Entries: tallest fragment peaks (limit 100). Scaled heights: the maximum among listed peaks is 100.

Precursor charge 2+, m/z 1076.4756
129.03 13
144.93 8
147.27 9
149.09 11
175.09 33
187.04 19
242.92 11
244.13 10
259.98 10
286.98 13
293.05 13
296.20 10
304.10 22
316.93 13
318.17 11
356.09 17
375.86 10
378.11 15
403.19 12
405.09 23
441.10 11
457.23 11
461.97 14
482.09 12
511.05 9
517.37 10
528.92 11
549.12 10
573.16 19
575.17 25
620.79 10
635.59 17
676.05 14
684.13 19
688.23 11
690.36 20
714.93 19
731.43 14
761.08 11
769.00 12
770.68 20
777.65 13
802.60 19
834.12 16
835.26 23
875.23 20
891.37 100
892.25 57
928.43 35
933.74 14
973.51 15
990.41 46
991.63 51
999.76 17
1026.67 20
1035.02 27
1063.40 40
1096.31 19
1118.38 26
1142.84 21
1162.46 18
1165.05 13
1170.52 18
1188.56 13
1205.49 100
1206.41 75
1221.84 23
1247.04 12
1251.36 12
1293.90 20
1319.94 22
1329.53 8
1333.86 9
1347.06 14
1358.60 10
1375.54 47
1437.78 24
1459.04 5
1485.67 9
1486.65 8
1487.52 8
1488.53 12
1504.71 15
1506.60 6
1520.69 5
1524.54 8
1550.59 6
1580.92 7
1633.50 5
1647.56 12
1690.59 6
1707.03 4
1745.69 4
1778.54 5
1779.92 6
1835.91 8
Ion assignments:
175.09 → y1
242.92 → b2-NH3
259.98 → b2
304.10 → y2
403.19 → y3
461.97 → b4
688.23 → y13++
834.12 → b8
891.37 → y8
892.25 → y8 iso1
990.41 → y9
1118.38 → y10
1162.46 → b11
1205.49 → y11
1206.41 → y11 iso1
1358.60 → y13-NH3
1375.54 → y13
1504.71 → y14
1690.59 → y16
Possible sequences: {"MQDSGEEGLSQVGSNETVER": "very strong"}
Molecular formula: C84H138N26O38S
Calculated mass: 2150.9386 Da
Mass error: -0.9 ppm
Share of listed intensity explained: 36%
Bond coverage: 12 of 19

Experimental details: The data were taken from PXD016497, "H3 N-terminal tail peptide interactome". The material is from Xenopus laevis. enzyme=trypsin. Instrument: Orbitrap Fusion; fragmentation: HCD. Low-resolution MS/MS; allow 0.5 m/z on fragment masses.